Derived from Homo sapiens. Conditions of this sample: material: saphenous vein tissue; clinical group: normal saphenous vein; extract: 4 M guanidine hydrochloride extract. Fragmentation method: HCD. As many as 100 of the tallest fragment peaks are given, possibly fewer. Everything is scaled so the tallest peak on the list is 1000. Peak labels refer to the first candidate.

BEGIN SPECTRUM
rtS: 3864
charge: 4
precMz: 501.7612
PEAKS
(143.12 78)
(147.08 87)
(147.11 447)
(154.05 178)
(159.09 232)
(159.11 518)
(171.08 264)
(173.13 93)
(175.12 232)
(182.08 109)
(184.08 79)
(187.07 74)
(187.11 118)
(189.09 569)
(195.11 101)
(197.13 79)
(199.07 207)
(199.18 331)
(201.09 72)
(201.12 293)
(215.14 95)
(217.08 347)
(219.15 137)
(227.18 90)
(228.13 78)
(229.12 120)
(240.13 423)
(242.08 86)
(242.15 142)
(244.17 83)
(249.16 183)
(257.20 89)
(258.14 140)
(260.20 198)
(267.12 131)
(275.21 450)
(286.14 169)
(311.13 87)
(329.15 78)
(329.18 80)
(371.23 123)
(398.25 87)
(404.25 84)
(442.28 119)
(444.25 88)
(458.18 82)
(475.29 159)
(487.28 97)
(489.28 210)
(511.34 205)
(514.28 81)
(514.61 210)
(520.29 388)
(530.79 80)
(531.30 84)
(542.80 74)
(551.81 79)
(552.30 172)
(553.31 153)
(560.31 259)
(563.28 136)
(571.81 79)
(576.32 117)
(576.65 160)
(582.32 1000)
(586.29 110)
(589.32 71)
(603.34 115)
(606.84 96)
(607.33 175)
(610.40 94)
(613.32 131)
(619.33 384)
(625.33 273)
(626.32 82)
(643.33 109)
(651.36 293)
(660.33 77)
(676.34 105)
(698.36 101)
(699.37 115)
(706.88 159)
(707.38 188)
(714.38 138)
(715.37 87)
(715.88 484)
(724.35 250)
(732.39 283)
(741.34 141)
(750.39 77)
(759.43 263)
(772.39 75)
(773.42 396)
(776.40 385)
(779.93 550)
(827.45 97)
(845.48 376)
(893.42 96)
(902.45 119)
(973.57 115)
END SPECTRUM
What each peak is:
y1	147.11
b2-H2O	242.08
y2-H2O	257.20
y2	275.21
int(EAQ-H2O)	311.13
int(EAQ)	329.15
int(KEA)	329.18
int(EKL)	371.23
y3	404.25
int(ESVK)	444.25
y4	475.29
y8++	487.28
y13+++	520.29
y9-H2O++	542.80
y9++	551.81
y14+++	553.31
y15+++	582.32
y10-H2O++	606.84
y10-NH3++	607.33
y16+++	625.33
y11++	651.36
y12-H2O++	706.88
y12-H2O++ iso1	707.38
y6-H2O	714.38
y6-NH3	715.37
y12++	715.88
y6	732.39
y13++	779.93
y7-H2O	827.45
y7	845.48
y8	973.57
Top candidate: (+43.01)-SESVKEAQEKLEQAEKK (very high, 99%)
PTMs: carbamylation on the N-terminus
Calculated mass: 2003.0171 Da
Matched intensity: 38%
Cleavages seen: 14 of 16
From protein: Tropomyosin beta chain (TPM2, P07951)
Protein positions: 61-77
Organism: Homo sapiens
Precursor neutral mass: 2003.016 Da
Order taken from the database: A7-Q8, E12-Q13